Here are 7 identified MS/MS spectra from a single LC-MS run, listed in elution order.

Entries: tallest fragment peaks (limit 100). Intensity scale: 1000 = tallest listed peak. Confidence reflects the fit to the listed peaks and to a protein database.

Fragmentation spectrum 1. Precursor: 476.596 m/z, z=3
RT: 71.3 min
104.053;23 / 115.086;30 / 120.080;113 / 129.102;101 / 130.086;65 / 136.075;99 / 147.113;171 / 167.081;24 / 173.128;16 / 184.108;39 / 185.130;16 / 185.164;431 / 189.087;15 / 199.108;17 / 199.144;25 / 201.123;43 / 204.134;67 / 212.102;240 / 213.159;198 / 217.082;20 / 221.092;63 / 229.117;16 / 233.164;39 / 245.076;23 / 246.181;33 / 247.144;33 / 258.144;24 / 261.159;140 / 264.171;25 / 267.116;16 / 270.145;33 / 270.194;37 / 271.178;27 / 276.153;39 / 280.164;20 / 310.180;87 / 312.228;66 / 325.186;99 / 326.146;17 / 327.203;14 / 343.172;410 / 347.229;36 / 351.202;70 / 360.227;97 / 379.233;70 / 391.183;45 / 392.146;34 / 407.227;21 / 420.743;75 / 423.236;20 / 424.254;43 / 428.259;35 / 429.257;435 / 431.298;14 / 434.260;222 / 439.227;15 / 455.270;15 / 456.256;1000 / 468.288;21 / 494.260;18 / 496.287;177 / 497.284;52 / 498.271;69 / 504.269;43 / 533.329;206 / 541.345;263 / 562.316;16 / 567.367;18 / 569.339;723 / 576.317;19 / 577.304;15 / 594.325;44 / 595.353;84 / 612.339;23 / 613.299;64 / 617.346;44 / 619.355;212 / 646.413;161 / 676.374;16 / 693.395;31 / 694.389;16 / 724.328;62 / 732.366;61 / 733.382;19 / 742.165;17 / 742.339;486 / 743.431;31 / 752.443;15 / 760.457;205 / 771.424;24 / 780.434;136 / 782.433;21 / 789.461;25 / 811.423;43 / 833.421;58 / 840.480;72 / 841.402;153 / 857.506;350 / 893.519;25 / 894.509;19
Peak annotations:
- 496.287: b(4)
- 147.113: y(1)
- 129.102: y(1)-H2O
- 595.353: b(5)
- 130.086: y(1)-NH3
- 732.366: y(6)
- 833.421: y(7)
- 391.183: y(3)
- 617.346: y(5)
- 504.269: y(4)
- 811.423: b(7)
- 276.153: y(2)
- 270.194: b(2)
- 258.144: y(2)-H2O
- 468.288: a(4)
Candidate: RLPEVTDLIDEK - 0.90
Molecular formula: C62H106N16O22 | Monoisotopic mass: 1426.7668 Da | Bond coverage: 9 of 11
Likely also present: RADLIPNLVSTVK, charge 3, m/z 475.95; its peaks: y(2) 246.181, b(3) 343.172, y(3) 347.229, y(4) 434.260, b(4) 456.256, y(5) 533.329, b(5) 569.339, y(6) 646.413, y(7) 760.457, b(7) 780.434, y(8) 857.506, b(8) 893.519

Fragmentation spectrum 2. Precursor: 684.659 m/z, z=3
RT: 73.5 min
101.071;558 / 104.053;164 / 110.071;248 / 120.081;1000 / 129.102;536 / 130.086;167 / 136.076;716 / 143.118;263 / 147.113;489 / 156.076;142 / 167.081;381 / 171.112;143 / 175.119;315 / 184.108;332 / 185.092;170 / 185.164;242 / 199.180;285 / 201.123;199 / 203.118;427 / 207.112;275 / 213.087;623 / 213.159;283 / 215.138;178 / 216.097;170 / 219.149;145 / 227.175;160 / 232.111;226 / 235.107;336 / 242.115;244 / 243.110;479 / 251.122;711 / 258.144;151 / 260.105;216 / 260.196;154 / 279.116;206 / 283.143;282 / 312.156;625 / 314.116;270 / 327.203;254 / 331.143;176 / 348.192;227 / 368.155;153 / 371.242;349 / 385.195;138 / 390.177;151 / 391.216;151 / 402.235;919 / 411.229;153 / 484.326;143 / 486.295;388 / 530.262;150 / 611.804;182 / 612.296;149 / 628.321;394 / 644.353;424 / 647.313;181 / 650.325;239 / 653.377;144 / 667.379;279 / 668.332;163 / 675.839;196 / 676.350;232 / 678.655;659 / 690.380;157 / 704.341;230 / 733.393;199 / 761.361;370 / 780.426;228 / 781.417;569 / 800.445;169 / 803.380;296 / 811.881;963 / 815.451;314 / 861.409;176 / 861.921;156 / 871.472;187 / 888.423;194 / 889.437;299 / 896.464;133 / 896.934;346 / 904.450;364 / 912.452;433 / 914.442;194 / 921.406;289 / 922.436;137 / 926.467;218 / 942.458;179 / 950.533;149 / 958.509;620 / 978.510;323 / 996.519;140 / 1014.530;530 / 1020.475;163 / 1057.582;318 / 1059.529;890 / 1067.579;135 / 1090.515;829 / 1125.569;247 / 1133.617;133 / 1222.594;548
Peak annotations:
- 120.081: Imm-F
- 811.881: y(13)²⁺
- 1059.529: y(8)
- 136.076: Imm-Y
- 678.655: p-H2O³⁺
- 781.417: y(6)
- 101.071: a(1)
- 1222.594: y(9)
- 912.452: y(7)
- 644.353: y(5)
- 761.361: y(12)²⁺
- 371.242: y(3)
- 896.934: y(15)²⁺
- 175.119: y(1)
- 803.380: y(13)-NH3²⁺
- 314.116: b(3)-NH3
- 110.071: Imm-H
- 704.341: y(11)²⁺
- 232.111: a(2)
- 260.105: b(2)
- 888.423: y(15)-NH3²⁺
- 611.804: y(9)²⁺
- 647.313: y(10)²⁺
- 331.143: b(3)
- 861.409: y(14)²⁺
- 104.053: Imm-M
- 391.216: y(6)²⁺
- 530.262: y(8)²⁺
- 484.326: y(4)
Candidate: QMAVTNNAYFMHC[Carbamidomethyl]LPVR - 0.99
Molecular formula: C89H138N26O24S3 | Monoisotopic mass: 2050.9539 Da | Bond coverage: 14 of 16
Likely also present: PDVVSAFHQLQK, charge 2, m/z 684.86; its peaks: y(1) 147.113, b(2) 213.087, b(3) 312.156, y(5) 653.377, y(6) 800.445, y(7) 871.472, y(8) 958.509, y(9) 1057.582

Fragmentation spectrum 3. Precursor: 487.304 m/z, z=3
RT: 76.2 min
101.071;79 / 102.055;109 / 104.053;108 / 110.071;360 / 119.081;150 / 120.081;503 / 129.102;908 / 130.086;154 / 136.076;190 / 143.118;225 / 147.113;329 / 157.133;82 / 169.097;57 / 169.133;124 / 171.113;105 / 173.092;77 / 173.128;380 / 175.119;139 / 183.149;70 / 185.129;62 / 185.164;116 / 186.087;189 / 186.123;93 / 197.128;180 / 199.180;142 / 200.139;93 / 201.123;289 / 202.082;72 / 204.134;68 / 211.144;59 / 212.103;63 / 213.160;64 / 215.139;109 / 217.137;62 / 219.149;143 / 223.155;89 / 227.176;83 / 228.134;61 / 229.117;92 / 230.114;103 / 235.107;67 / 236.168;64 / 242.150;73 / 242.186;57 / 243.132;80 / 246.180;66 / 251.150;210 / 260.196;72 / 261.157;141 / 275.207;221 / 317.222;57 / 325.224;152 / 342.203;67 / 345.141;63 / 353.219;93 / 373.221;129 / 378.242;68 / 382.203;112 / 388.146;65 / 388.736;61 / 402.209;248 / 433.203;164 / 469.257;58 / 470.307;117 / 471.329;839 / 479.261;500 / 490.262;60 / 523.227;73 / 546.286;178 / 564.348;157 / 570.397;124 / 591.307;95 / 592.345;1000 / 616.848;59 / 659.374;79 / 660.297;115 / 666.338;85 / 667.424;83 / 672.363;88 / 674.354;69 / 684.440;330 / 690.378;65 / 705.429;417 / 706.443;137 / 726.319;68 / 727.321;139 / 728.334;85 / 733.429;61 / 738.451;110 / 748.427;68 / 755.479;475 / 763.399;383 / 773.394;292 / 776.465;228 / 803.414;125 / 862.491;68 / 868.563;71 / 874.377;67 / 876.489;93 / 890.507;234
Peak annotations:
- 592.345: b(5)
- 129.102: y(1)-H2O
- 471.329: y(4)
- 479.261: b(4)
- 755.479: y(7)
- 705.429: b(6)
- 110.071: Imm-H
- 684.440: y(6)
- 147.113: y(1)
- 890.507: b(8)
- 776.465: b(7)
- 275.207: y(2)
- 251.150: b(2)
- 564.348: a(5)
- 130.086: y(1)-NH3
- 325.224: int PVK
- 570.397: y(5)
- 738.451: y(7)-NH3
- 353.219: b(6)²⁺
- 223.155: a(2)
- 868.563: y(8)
- 378.242: y(7)²⁺
- 342.203: int LLD
- 236.168: y(4)²⁺
- 388.736: b(7)²⁺
Candidate: HLLDILANVPVKK - 0.99
Molecular formula: C68H118N18O17 | Monoisotopic mass: 1458.8922 Da | Bond coverage: 9 of 12

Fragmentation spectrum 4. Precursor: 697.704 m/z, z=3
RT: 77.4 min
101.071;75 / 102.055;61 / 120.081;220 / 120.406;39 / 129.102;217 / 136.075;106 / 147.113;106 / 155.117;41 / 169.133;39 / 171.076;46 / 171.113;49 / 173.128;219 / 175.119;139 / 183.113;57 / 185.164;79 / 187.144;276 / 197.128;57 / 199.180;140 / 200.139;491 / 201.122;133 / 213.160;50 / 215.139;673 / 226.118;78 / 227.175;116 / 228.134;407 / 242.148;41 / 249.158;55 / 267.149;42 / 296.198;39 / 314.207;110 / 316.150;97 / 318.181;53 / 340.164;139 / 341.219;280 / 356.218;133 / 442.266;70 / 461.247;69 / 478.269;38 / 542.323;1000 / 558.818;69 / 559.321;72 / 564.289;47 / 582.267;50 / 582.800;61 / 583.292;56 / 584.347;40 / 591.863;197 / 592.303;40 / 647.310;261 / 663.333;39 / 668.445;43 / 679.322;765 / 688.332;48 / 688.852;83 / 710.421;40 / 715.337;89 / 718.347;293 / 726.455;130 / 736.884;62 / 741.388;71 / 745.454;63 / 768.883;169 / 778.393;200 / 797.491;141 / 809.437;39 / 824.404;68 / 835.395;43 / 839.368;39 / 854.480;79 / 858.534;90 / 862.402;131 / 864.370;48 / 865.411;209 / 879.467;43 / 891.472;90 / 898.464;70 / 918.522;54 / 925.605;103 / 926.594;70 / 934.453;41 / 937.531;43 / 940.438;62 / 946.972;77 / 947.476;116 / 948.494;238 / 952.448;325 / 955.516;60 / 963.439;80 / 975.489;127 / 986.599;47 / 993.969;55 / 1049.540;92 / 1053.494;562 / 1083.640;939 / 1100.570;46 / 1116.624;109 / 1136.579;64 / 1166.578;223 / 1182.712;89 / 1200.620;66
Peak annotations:
- 679.322: y(5)
- 948.494: y(8)
- 120.081: Imm-F
- 778.393: y(6)
- 340.164: y(5)²⁺
- 175.119: y(1)
- 1049.540: y(9)
- 891.472: y(7)
- 854.480: b(9)
- 741.388: b(8)
- 1200.620: b(13)
- 1136.579: y(10)
- 102.055: Imm-E
- 955.516: b(10)
- 582.267: y(4)
- 592.303: b(13)-NH3²⁺
- 478.269: b(10)²⁺
Candidate: GSPVKNSALTSTGLVPFMER - 0.99
Molecular formula: C91H151N25O29S | Monoisotopic mass: 2090.0830 Da | Bond coverage: 10 of 19
Likely also present: NLLTSFAGESQAR, charge 2, m/z 697.35; its peaks: b(2) 228.134, b(3) 341.219, b(4) 442.266, y(4) 461.247, y(6) 647.310, y(7) 718.347, y(8) 865.411, y(9) 952.448, y(10) 1053.494, y(11) 1166.578

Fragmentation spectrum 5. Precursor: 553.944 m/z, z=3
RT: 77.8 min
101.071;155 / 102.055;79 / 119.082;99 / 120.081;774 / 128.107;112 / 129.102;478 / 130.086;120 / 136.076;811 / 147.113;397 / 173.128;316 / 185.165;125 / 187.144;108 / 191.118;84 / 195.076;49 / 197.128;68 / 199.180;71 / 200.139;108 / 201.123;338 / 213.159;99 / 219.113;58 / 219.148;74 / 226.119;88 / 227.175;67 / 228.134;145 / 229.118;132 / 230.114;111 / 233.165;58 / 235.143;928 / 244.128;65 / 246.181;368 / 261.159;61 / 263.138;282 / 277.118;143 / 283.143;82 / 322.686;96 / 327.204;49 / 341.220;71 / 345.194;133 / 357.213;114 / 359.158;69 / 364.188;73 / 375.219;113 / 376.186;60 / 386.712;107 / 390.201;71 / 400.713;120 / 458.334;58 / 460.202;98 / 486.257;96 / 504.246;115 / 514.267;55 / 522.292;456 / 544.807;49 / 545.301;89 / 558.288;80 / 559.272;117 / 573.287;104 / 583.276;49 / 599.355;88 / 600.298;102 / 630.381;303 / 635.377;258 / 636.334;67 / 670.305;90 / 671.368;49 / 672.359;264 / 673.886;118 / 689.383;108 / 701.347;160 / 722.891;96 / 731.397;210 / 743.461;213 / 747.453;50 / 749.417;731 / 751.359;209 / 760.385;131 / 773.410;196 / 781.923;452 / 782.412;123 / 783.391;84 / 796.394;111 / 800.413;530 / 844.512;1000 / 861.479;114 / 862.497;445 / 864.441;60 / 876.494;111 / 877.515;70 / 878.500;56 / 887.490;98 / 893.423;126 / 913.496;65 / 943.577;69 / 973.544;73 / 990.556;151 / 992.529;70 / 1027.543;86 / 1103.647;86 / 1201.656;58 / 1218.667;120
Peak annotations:
- 136.076: Imm-Y
- 120.081: Imm-F
- 129.102: y(1)-H2O
- 147.113: y(1)
- 246.181: y(2)
- 751.359: y(6)
- 130.086: y(1)-NH3
- 796.394: b(6)
- 283.143: a(2)
- 102.055: Imm-E
- 197.128: y(3)²⁺
- 636.334: y(5)
- 376.186: y(6)²⁺
- 864.441: y(7)
Candidate: FYKLDELDENFVK - 0.99
Molecular formula: C78H114N16O24 | Monoisotopic mass: 1658.8192 Da | Bond coverage: 6 of 12 | Protein match: Isoleucine--tRNA ligase (ileS, A0A6N2TT18)
Likely also present: VTDKDIQINIFEVK, charge 3, m/z 554.64; its peaks: b(2) 201.123, y(4) 522.292, b(5) 559.272, y(5) 635.377, b(6) 672.359, y(6) 749.417, b(7) 800.413, y(7) 862.497, b(8) 913.496, y(8) 990.556, b(9) 1027.543, y(9) 1103.647, y(10) 1218.667

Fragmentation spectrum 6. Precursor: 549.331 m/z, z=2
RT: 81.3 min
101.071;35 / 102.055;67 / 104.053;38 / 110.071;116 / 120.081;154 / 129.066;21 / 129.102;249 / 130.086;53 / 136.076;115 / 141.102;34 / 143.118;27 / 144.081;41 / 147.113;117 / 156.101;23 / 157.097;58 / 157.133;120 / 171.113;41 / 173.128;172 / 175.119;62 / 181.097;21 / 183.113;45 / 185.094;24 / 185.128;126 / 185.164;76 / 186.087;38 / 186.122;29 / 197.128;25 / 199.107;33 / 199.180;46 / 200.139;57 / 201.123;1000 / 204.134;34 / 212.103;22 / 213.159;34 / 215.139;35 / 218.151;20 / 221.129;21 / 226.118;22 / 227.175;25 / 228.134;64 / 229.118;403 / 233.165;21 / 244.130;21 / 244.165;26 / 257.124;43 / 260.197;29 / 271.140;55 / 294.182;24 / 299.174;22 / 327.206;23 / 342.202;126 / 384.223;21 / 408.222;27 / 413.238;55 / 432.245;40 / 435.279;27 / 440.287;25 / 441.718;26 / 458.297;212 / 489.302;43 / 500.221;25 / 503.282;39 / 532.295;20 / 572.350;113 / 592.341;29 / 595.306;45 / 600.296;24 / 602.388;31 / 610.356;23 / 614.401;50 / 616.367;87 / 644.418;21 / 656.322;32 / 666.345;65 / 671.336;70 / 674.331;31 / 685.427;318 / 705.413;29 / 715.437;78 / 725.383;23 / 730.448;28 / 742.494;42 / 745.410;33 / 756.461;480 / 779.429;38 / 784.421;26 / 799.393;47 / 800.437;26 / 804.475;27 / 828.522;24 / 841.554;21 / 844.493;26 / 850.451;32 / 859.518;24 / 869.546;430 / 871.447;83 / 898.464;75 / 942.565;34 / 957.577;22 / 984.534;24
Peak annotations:
- 201.123: a(2)
- 756.461: y(7)
- 869.546: y(8)
- 229.118: b(2)
- 685.427: y(6)
- 129.102: y(1)-H2O
- 458.297: y(4)
- 342.202: b(3)
- 185.128: int LA
- 157.133: int LA-CO
- 147.113: y(1)
- 228.134: int LN
- 200.139: int LN-CO
- 413.238: b(4)
- 130.086: y(1)-NH3
- 199.180: int IL-CO
- 171.113: int PT-CO
- 215.139: int TI
- 199.107: int PT
- 260.197: y(2)
- 435.279: y(8)²⁺
- 227.175: int IL
- 440.287: y(4)-H2O
- 197.128: int TI-H2O
- 299.174: int ALN
- 212.103: int NP
- 181.097: int PT-H2O
Candidate: DILALNPTIK - 0.90; DILAINPTIK - 0.10
I/L variants: identical fragment masses.
Molecular formula: C50H88N12O15 | Monoisotopic mass: 1096.6492 Da | Bond coverage: 6 of 9
Likely also present: IVNEPTAAALAYGLDK, charge 3, m/z 549.30; its peaks: b(2) 213.159, y(4) 432.245, y(5) 595.306, y(6) 666.345, b(7) 725.383, y(7) 779.429

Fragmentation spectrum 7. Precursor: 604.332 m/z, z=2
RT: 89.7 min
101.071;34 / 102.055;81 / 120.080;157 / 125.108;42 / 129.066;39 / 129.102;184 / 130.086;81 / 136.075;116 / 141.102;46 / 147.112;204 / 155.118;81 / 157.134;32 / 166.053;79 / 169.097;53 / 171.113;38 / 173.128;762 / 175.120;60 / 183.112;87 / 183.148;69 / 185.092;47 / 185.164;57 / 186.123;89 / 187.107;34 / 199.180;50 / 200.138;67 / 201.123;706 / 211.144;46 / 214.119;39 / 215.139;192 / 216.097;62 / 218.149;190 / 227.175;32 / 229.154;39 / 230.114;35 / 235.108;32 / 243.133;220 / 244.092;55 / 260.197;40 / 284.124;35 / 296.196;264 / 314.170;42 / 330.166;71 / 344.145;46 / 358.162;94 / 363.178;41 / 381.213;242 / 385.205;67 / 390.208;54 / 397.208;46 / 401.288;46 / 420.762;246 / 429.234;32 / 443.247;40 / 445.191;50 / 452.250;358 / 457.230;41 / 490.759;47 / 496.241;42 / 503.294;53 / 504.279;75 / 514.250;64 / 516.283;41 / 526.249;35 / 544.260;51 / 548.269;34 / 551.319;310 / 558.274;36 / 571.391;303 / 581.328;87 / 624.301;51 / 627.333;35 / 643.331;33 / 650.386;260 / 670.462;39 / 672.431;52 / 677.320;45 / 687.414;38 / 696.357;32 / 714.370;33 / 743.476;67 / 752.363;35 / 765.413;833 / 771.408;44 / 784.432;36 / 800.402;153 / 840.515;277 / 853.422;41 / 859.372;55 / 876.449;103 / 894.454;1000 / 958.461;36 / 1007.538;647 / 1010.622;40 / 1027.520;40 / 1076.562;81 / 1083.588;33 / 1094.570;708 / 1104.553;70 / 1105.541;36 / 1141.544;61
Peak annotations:
- 894.454: y(8)
- 765.413: y(7)
- 173.128: a(2)
- 1094.570: y(10)
- 201.123: b(2)
- 1007.538: y(9)
- 452.250: y(4)
- 551.319: y(5)
- 296.196: b(3)-H2O
- 650.386: y(6)
- 381.213: y(3)
- 243.133: int LE
- 147.112: y(1)
- 215.139: int LE-CO
- 218.149: y(2)
- 129.102: y(1)-H2O
- 136.075: Imm-Y
- 876.449: y(8)-H2O
- 358.162: int LED
- 183.112: b(2)-H2O
- 130.086: y(1)-NH3
- 1076.562: y(10)-H2O
- 102.055: Imm-E
- 330.166: int SLE
- 385.205: int DVVA
- 200.138: y(2)-H2O
- 445.191: int SLED
- 344.145: int EDV
- 314.170: int DVV
- 457.230: int LEDV
- 443.247: b(4)
- 171.113: int VA
- 558.274: b(5)
- 235.108: int AY
Candidate: LSLEDVVAYAK - 0.99
Molecular formula: C55H90N12O18 | Monoisotopic mass: 1206.6496 Da | Bond coverage: 10 of 10 | Protein match: Xylose isomerase (xylA, A0A139KN72)

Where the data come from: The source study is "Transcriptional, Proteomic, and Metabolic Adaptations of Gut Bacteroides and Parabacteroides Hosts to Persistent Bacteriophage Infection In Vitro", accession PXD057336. Proteins were subjected to digestion with trypsin. The measurements used Orbitrap Exploris 480 as the mass spectrometer and HCD for fragmentation.